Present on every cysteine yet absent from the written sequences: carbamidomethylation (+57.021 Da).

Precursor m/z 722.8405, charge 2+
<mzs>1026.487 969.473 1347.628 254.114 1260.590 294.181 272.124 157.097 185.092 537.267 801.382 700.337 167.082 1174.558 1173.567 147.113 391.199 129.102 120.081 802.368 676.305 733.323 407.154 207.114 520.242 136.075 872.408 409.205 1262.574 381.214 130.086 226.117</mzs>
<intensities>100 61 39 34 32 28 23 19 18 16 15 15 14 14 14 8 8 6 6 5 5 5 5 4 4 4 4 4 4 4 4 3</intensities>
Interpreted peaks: y1 = 147.113; y2 = 294.181; y3 = 409.205; y4 = 537.267; y5 = 700.337; y6 = 801.382; y7 = 872.408; y8 = 969.473; y9 = 1026.487; y10 = 1173.567; y11 = 1260.590; y12 = 1347.628; b2 = 185.092; b3 = 272.124; y1-H2O = 129.102; y1-NH3 = 130.086; y3-H2O = 391.199; y4-NH3 = 520.242; b2-H2O = 167.082; b3-H2O = 254.114; a2 = 157.097; int. GPA = 226.117; int. YQD = 407.154; immonium F = 120.081; immonium Y = 136.075
Suggested sequence: PSSFGPATYQDFK, 0.99
Theoretical neutral mass: 1443.6670 Da
Mass error: -0.4 ppm
Explained intensity: 92%
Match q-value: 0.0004
Protein match: Calpain-A-like isoform X1 (LOC113505203, A0A7E5WS40)
Location: 215-227
Species: Trichoplusia ni

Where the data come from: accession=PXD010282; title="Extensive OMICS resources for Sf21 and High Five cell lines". The study covers Spodoptera frugiperda and Trichoplusia ni. Recorded for this sample: strain: High Five; material: cells; extract: tryptic peptides, high pH reversed-phase prefractionated; method: MaxQuant Andromeda peak list, HCD FTMS. The sample was digested using trypsin. Fragment m/z values are singly charged equivalents where a charge could be assigned, and as recorded otherwise.